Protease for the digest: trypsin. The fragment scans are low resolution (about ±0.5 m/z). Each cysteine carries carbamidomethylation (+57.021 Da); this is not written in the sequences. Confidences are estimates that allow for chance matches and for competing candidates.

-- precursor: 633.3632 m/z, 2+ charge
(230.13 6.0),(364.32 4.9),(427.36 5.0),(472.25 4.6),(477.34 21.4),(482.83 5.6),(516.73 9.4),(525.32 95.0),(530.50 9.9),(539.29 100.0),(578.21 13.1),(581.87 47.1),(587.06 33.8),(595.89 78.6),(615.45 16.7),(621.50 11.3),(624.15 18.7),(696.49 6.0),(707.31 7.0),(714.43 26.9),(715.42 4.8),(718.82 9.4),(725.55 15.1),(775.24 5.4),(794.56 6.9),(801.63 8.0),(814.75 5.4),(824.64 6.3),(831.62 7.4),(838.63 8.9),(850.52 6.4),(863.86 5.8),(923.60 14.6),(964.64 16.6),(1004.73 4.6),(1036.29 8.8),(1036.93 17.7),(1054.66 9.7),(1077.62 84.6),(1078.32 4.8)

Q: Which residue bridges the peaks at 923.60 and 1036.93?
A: A gap of 113.33 fits leucine or isoleucine (L/I), residue mass 113.08.

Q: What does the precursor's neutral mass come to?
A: 1264.712 Da, where the mass equals 2 times (m/z − 1.00728).

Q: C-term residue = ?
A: Residue: glycine (G).

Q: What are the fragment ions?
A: [(230.13, "b2"), (472.25, "b4"), (482.83, "b8^2"), (539.29, "b9^2"), (587.06, "b10-H2O^2"), (595.89, "b10^2"), (696.49, "b6-H2O"), (714.43, "b6"), (715.42, "b6 isotope"), (794.56, "y7"), (850.52, "b7"), (923.60, "y8"), (964.64, "b8"), (1036.93, "y9"), (1077.62, "b9")]

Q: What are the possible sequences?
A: TQIEELK[+8.0142]NILG
Est. probability: 99%
Alternative assignments: n/a

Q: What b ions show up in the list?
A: b2, b4, b6, b7, b8, b9 and b10.